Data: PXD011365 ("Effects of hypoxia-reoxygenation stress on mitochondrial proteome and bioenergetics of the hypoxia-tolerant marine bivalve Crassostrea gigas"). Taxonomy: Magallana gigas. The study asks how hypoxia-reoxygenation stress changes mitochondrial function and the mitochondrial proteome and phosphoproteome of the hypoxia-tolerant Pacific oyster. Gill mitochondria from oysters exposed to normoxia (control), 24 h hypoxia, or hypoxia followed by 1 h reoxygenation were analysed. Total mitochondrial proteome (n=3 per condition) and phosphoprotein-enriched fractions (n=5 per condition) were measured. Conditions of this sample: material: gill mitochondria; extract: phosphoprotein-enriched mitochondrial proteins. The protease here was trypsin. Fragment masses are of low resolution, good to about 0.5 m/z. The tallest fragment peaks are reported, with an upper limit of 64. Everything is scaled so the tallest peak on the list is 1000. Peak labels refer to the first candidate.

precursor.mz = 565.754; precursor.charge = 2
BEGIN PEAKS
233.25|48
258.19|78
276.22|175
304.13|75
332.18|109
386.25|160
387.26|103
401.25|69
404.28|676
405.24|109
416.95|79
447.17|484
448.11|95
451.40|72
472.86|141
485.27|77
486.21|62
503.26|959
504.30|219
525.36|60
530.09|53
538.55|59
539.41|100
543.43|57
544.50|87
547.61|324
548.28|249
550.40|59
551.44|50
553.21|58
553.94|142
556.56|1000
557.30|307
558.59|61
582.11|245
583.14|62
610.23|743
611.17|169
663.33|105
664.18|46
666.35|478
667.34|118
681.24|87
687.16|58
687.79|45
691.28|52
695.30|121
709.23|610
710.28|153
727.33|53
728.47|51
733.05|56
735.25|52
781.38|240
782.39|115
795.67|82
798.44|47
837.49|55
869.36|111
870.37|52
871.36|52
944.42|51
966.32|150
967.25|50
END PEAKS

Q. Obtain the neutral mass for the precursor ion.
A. 1129.493 Da, i.e. (m/z − 1.00728) × 2.

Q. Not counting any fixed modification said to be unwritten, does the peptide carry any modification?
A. Nope.

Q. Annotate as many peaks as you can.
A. 258.19 [y2-H2O], 276.22 [y2], 332.18 [b3-H2O], 386.25 [y3-H2O], 404.28 [y3], 405.24 [y3 isotope], 447.17 [b4-H2O], 448.11 [b4-H2O isotope], 472.86 [y7^2], 485.27 [y4-H2O], 503.26 [y4], 504.30 [y4 isotope], 556.56 [precursor-H2O^2], 610.23 [b5-H2O], 611.17 [b5-H2O isotope], 666.35 [y5], 667.34 [y5 isotope], 709.23 [b6-H2O], 710.28 [b6-H2O isotope], 727.33 [b6], 781.38 [y6], 782.39 [y6 isotope], 837.49 [b7-H2O], 944.42 [y7], 966.32 [b8-H2O], 967.25 [b8-H2O isotope]

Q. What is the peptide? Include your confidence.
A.
1. EGYDYVQEK, 0.99

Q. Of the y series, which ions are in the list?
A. y2, y3, y4, y5, y6 and y7.

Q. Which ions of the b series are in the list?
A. b6.